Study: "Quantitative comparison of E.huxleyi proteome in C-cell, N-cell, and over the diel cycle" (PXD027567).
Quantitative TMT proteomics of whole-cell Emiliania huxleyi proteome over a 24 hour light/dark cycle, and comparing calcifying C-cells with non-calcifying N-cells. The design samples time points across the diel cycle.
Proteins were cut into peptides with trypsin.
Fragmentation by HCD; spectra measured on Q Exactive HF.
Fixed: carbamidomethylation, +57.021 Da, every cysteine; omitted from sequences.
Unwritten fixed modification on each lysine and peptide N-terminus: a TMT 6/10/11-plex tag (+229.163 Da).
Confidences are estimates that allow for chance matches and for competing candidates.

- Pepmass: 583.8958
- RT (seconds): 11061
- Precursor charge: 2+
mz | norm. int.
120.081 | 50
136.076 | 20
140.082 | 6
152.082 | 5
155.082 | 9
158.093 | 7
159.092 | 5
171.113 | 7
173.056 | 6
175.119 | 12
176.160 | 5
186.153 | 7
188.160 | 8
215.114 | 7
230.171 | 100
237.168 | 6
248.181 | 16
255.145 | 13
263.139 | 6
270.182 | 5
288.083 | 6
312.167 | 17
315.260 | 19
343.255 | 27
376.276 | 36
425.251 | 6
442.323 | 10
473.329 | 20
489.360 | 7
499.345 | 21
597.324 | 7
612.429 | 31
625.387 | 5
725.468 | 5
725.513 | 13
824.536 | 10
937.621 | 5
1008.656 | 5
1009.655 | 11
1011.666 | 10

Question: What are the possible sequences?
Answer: LVGLIIGPR
Match confidence: almost certain
Runners-up: none

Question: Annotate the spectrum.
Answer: y1-17 at 158.093; y1 at 175.119; cleaved tag at 230.171; y2-17 at 255.145; int(VGL) at 270.182; y3-17 at 312.167; a1 at 315.260; b1 at 343.255; y4-17 at 425.251; b2 at 442.323; b3 at 499.345; b4 at 612.429; y7 at 725.468; b5 at 725.513; y8 at 824.536

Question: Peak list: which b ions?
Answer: b1, b2, b3, b4 and b5.

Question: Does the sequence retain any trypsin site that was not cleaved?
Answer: Count: 0.